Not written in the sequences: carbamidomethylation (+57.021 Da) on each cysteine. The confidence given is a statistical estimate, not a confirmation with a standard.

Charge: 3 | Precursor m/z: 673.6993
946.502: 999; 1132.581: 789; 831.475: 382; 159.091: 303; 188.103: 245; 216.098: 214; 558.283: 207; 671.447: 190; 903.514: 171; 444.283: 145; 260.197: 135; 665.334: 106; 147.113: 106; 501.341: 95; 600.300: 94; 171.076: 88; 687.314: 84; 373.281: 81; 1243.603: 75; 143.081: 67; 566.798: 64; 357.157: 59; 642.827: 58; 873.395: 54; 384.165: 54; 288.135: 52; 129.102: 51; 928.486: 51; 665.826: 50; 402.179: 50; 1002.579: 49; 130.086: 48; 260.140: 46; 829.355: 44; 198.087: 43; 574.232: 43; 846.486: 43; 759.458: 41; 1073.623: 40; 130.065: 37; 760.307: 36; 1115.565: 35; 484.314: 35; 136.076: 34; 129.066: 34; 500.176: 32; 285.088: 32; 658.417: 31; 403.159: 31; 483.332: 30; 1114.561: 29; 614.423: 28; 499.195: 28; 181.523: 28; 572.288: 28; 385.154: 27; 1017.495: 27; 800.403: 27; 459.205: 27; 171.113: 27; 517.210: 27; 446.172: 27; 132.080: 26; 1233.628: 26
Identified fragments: b2+ 129.066, y1-H2O+ 129.102, y1-NH3+ 130.086, y1+ 147.113, y4+ 444.283, y6+ 658.417, y7+ 759.458, y8+ 846.486, y9+ 903.514, y10+ 1002.579, b12+ 1017.495, y11+ 1073.623
Sequences that fit:
  AGM(+15.99)SLGLGSGVAVGSTTLPTVK | 90%
Calculated monoisotopic mass: 2018.0718 Da
Backbone bonds with an ion: 9 of 21
Protein's organism: Toxoplasma gondii
Neutral mass: 2018.076 Da

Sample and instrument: Source organism: Toxoplasma gondii ME49. Protease for the digest: trypsin. The mass spectrometer used for acquisition was Orbitrap Eclipse.